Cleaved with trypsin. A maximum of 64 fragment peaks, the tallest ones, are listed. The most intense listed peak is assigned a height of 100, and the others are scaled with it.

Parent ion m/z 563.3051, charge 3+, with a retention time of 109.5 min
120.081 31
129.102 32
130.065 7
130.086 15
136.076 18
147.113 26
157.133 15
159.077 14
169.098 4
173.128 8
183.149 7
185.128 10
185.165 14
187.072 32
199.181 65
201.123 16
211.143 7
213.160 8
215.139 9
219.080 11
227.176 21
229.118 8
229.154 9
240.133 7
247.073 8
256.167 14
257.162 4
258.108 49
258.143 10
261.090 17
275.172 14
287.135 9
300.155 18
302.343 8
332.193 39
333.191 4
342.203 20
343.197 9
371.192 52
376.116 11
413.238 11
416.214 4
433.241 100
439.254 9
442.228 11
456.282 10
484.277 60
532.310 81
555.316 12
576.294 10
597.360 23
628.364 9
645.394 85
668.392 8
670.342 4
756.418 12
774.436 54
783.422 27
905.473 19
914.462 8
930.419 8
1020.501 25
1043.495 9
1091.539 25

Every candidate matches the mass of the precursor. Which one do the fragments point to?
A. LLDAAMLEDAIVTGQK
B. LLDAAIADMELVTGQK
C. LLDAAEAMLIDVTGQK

B

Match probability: 99%
What each peak is: y1 +K 147.11 | y2 +Q 275.17 | y3 +G 332.19 | y4 +T 433.24 | y5 +V 532.31 | y6 +L 645.39 | y7 +E 774.44 | y8 +M 905.47 | y9 +D 1020.50 | y10 +A 1091.54 | b2 +LL 227.18 | b3 +D 342.20 | b4 +A 413.24 | b5 +A 484.28 | b6 +I 597.36 | b7 +A 668.39 | b8 +D 783.42 | b9 +M 914.46 | b10 +E 1043.50 | y1-H2O 129.10 | y1-NH3 130.09 | y2-H2O 257.16 | y2-NH3 258.14 | y4-NH3 416.21 | y6-NH3 628.36 | y7-H2O 756.42 | a2 199.18 | a5 456.28 | int. AI-CO 157.13 | int. TG 159.08 | int. VT-CO 173.13 | int. AI 185.13 | int. LV-CO 185.17 | int. DA 187.07 | int. VT 201.12 | int. LV 213.16 | int. DM-CO 219.08 | int. LD 229.12 | int. DM 247.07 | int. AAI 256.17 | int. DAA 258.11 | int. ME 261.09 | int. TGQ 287.14 | int. LDA 300.16 | int. LDAA 371.19 | int. DME 376.12